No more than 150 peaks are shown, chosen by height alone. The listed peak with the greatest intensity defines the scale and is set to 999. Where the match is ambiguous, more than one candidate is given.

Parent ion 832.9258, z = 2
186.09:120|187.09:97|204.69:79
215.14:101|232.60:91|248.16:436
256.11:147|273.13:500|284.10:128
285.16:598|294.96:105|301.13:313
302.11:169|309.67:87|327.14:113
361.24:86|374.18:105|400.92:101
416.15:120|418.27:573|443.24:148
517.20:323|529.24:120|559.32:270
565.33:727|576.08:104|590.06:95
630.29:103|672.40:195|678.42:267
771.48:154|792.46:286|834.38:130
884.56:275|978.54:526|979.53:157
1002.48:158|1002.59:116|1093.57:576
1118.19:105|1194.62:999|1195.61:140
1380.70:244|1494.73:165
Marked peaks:
y2: 248.16
y3: 361.24
y4: 418.27
y5: 565.33
y6: 678.42
y7: 792.46
y8: 978.54
y9: 1093.57
y10: 1194.62
y11: 1380.70
y12: 1494.73
b3: 285.16
int. AN: 186.09
int. NW-CO: 273.13
int. NW: 301.13
int. DW: 302.11
int. DWN: 416.15
int. NWTD: 517.20
int. DWNI: 529.24
y10 isotope: 1195.61
Best candidate: VANWTDWNIFGLTK
P(correct): 0.99
Mods: none; Intensity explained: 70%; From protein: Flavinylation-associated cytochrome domain-containing protein (CT0275, Q8KFP7); Position in protein: 39-52; Taxon: Chlorobaculum tepidum; Neutral mass: 1663.837 Da; Residues the ladder does not order: V1-A2, T13-K14
Looks chimeric with: LTNDNILGTIAGDDTVLVIPSTVR, charge 3, m/z 833.12; its peaks: b2 215.14, y5 559.32, y6 672.40, y7 771.48, y8 884.56

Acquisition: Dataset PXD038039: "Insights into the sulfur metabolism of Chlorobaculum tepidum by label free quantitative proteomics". This sample is of Chlorobaculum tepidum TLS origin. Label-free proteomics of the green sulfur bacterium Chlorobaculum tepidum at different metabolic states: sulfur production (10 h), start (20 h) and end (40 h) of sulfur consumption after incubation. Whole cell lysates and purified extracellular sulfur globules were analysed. Proteins were proteolysed with trypsin. Precursors were fragmented using HCD.